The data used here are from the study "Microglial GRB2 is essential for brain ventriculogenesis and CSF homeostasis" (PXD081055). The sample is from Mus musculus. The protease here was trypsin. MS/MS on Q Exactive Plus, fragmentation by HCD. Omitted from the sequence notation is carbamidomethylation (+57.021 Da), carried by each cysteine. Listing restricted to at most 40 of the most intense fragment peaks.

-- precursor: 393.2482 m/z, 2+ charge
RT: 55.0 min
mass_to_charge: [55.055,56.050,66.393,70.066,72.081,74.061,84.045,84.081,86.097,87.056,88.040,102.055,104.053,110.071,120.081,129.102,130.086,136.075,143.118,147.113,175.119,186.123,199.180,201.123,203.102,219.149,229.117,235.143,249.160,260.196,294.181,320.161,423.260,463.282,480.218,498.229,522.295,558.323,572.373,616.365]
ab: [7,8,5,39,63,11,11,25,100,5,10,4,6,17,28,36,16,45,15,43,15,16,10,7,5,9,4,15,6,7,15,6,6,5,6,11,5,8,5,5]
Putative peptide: NVLQLAK, 0.45; or NVLQIAK, 0.45; or another sequence or form, 0.10
Measured neutral mass: 784.482 Da
Peak annotations (best match):
mz,ion
86.097,immonium L/I
72.081,immonium V
147.113,y1
129.102,y1-H2O
84.081,immonium K-NH3
186.123,a2
130.086,y1-NH3
84.045,immonium Q-NH3
201.123,y2-NH3
572.373,y5
87.056,a1